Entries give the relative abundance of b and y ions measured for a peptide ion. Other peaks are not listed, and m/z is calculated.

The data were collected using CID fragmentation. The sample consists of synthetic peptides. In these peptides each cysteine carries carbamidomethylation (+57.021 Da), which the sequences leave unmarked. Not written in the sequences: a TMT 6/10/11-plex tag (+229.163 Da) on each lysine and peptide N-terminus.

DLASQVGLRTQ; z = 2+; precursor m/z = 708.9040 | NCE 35
248.124 11 y2
345.197 100 b1
404.225 9 y3
458.281 50 b2
517.309 7 y4
529.318 59 b3
574.331 45 y5
585.346 77 b9++
616.350 25 b4
635.869 42 b10++
673.399 29 y6
744.409 72 b5
801.458 18 y7
843.477 65 b6
888.490 66 y8
900.499 45 b7
959.527 67 y9
1013.583 33 b8
1072.611 86 y10
1169.684 6 b9
1270.732 2 b10

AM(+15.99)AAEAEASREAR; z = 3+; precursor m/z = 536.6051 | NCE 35
246.156 50 y2
345.188 20 y6++
445.228 50 y8++
509.749 20 y9++
519.280 10 b3
681.830 100 b11++
717.348 10 b12++
719.360 10 b5

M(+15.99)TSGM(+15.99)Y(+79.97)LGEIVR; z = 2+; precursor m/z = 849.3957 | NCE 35
274.187 7 y2
343.713 2 y6++
377.206 11 b1
387.271 20 y3
478.253 12 b2
516.314 4 y4
565.285 14 b3
573.336 12 y5
622.307 2 b4
661.297 1 y11++
686.420 11 y6
769.342 100 b5
929.449 4 y7
1012.372 7 b6
1076.485 3 y8
1125.456 8 b7
1133.506 23 y9
1182.477 3 b8
1220.538 17 y10
1311.520 14 b9
1321.586 22 y11
1424.604 8 b10
1523.672 14 b11

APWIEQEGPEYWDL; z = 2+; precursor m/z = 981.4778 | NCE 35
301.207 9 b1
433.208 10 y3
584.339 18 b3
596.271 8 y4
697.423 46 b4
725.314 1 y5
822.367 21 y6
826.466 46 b5
879.388 56 y7
954.525 33 b6
1008.431 16 y8
1083.567 100 b7
1136.490 23 y9
1140.589 46 b8
1265.532 27 y10
1366.684 32 b10
1378.616 9 y11
1529.747 42 b11
1661.748 15 y13

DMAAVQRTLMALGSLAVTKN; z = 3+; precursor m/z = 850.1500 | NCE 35
345.197 14 b1
345.721 2 y4++
476.238 5 b2
490.319 11 y2
501.274 6 b7++
547.275 7 b3
551.797 4 b8++
591.366 35 y3
608.339 8 b9++
618.312 11 b4
673.860 29 b10++
690.435 26 y4
709.378 42 b11++
717.380 12 b5
761.472 33 y5
765.920 56 b12++
774.455 2 y13++
794.431 37 b13++
837.947 27 b14++
874.556 7 y6
894.489 46 b15++
916.535 4 y15++
930.008 100 b16++
961.588 7 y7
966.069 5 y16++
979.542 63 b17++
1001.540 23 b7
1018.609 20 y8
1030.066 15 b18++
1037.106 11 y18++
1102.588 19 b8
1131.693 11 y9
1202.731 4 y10
1215.672 2 b9
1333.771 2 y11
1346.712 2 b10
1417.749 1 b11
1530.833 4 b12
1547.903 2 y13